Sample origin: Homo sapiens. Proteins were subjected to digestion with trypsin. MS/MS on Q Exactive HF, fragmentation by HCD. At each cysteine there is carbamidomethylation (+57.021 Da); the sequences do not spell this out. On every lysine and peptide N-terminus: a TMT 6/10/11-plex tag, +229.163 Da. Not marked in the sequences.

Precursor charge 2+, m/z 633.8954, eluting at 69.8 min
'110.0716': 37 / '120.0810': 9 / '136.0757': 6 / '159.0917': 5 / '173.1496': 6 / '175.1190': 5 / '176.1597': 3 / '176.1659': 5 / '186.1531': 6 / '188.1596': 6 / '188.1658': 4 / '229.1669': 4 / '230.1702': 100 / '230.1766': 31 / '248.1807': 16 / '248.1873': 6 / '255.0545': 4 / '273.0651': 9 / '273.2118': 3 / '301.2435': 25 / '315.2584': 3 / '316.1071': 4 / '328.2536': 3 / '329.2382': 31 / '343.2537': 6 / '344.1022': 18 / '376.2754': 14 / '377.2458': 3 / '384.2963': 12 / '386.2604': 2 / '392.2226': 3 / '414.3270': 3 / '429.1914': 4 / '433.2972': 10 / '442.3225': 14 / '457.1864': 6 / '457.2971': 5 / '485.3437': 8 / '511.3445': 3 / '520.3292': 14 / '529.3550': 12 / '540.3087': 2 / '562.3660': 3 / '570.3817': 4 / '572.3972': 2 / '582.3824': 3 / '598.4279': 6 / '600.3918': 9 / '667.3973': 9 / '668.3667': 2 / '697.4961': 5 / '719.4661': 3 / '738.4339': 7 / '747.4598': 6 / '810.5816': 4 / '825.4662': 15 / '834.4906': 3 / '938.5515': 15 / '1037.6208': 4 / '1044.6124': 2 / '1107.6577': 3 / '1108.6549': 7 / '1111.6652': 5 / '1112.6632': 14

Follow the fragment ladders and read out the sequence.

Precursor m/z 633.8954 at 2+ works out to 1265.776 Da neutral mass.

y ladder, read from the C-terminal end, beginning with water plus a proton (19.018):
y1 376.2754: +357.2576 = K(+229.16)
y2 433.2972: +57.0218 = G
y3 520.3292: +87.0320 = S
y4 667.3973: +147.0681 = F
y5 738.4339: +71.0366 = A
y6 825.4662: +87.0323 = S
y7 938.5515: +113.0853 = L/I
What is left from the last y ion to MH+: 328.23 = V with the terminal +229.16

b ions read from the N-terminal end; the starting point is a proton (1.007):
b1 329.2382: +328.2309 = V with the terminal +229.16
b2 442.3225: +113.0843 = L/I
b3 529.3550: +87.0325 = S
b4 600.3918: +71.0368 = A
b5 747.4598: +147.0680 = F
b6 834.4906: +87.0308 = S
The gap from the last b ion to the whole peptide (MH+, less water) is 414.28, which corresponds to perhaps G + K(+229.16) (order unknown)

The peptide in the match is VISAFSGK, at 1265.775 Da by calculation. Caveat: nothing in these steps tells L from I.

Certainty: 0.99
Peak identities: 376.2754 -> y1+; 433.2972 -> y2+; 520.3292 -> y3+; 667.3973 -> y4+; 738.4339 -> y5+; 825.4662 -> y6+; 938.5515 -> y7+; 329.2382 -> b1+; 442.3225 -> b2+; 529.3550 -> b3+; 600.3918 -> b4+; 747.4598 -> b5+; 834.4906 -> b6+; 511.3445 -> b3-H2O+; 582.3824 -> b4-H2O+; 301.2435 -> a1+; 414.3270 -> a2+; 572.3972 -> a4+; 719.4661 -> a5+; 120.0810 -> imm(F); 230.1702 -> tag ion